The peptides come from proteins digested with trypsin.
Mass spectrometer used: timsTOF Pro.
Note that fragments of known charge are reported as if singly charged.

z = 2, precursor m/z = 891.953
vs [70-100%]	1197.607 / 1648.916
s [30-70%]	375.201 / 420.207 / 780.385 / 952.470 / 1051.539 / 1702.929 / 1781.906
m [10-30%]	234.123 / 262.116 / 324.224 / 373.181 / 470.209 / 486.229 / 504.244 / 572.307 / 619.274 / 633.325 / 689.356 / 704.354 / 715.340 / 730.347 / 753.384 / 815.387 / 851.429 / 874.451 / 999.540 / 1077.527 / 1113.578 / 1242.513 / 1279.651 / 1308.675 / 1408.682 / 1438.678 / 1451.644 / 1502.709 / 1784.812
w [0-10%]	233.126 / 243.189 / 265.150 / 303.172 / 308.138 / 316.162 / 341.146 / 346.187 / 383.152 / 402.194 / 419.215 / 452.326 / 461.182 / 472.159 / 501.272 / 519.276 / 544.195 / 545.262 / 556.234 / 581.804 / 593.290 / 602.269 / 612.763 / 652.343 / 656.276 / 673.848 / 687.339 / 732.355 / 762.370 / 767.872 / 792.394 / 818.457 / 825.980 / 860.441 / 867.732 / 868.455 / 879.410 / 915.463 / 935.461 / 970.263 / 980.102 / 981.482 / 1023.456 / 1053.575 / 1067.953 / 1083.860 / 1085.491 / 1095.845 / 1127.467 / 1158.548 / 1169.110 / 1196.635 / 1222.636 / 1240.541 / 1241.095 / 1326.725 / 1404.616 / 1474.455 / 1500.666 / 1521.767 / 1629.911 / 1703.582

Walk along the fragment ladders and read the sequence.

With a charge of 2+, the precursor at m/z 891.953 amounts to 1781.891 Da as a neutral molecule.

y ions read from the C-terminal end; the starting point is water plus a proton (19.018):
y ion 420.207: +401.189 = a stretch that the mass alone does not identify
y ion 519.276: +99.069 = V
y ion 633.325: +114.049 = N
y ion 780.385: +147.060 = F
y ion 851.429: +71.044 = A
y ion 952.470: +101.041 = T
y ion 1051.539: +99.069 = V
y ion 1279.651: +228.112 = a gap that fits D + L/I, or E + V, or M + P (order open)
y ion 1408.682: +129.031 = E
y ion 1521.767: +113.085 = L/I
Delta (MH+ - last y): 261.13 = a stretch that the mass alone does not identify

Take a proton (1.007) as the start and read the b series from the N-terminus:
b2 262.116: +261.109 = a gap that fits F + N (order open)
b3 375.201: +113.085 = L/I
b4 504.244: +129.043 = E
b5 619.274: +115.030 = possibly D
b6 732.355: +113.081 = L/I

Putting the steps together: [gap 261.109]LE[gap 115.030]LVTAFNV[gap 401.189]. This is not a full sequence. L is written for L/I.

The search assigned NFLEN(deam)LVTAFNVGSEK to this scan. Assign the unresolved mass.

- NF: calculated 261.111, observed 261.109
- N(deam): calculated 115.027, observed 115.030
- GSEK: calculated 401.191, observed 401.189
Calculated mass 1781.884 Da; observed 1781.891 Da.

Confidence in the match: high, 99%
Ion assignments:
y9 952.470
b3 375.201
y10 1051.539
y7 780.385
y4 420.207
y12 1279.651
y13 1408.682
b4 504.244
y8 851.429
b2 262.116
y6 633.325
b4-H2O 486.229
b5 619.274
a2 234.123
y5-H2O 501.272
y14 1521.767
y5 519.276
y4-H2O 402.194
y7-H2O 762.370
b6 732.355